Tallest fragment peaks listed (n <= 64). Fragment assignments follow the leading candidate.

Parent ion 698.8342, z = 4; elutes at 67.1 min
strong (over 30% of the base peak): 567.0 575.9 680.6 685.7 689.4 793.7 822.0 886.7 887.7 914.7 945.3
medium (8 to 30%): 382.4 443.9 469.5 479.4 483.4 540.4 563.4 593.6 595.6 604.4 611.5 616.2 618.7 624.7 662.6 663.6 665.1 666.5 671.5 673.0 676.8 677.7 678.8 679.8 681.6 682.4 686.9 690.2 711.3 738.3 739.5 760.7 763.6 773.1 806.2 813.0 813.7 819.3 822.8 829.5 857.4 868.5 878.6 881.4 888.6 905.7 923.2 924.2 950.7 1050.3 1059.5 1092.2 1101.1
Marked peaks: 382.4 [b8 2+] | 479.4 [y4] | 483.4 [b10 2+] | 563.4 [b6] | 575.9 [b12 2+] | 604.4 [b13 2+] | 739.5 [y6] | 760.7 [b16 2+] | 763.6 [b8] | 793.7 [y14 2+] | 822.0 [y15 2+] | 886.7 [y7] | 914.7 [y17 2+] | 945.3 [b20-H2O 2+] | 1101.1 [b22 2+]
Assignment: HTGPGILSMANAGPNTN[+0.9840]GSQFFIC[+57.0215]TAK
Estimated confidence: 60%
Close rivals: HTGPGILSMANAGPN[+0.9840]TNGSQFFIC[+57.0215]TAK 25%; HTGPGILSMANAGPNTNGSQ[+0.9840]FFIC[+57.0215]TAK 5%
Protein: Peptidyl-prolyl cis-trans isomerase A (Ppia, P17742) | Residues: 92-118 | Organism: Mus musculus

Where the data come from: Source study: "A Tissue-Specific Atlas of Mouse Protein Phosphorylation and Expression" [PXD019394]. The sample derives from Mus musculus. Sample conditions: run type: fraction series; material: brain; extract: whole proteome, in-gel tryptic digest; fraction: 12. Proteins were digested with trypsin. Instrument used: LTQ Orbitrap. Fragmentation used: CID. Expect fragment mass errors of up to 0.5 m/z.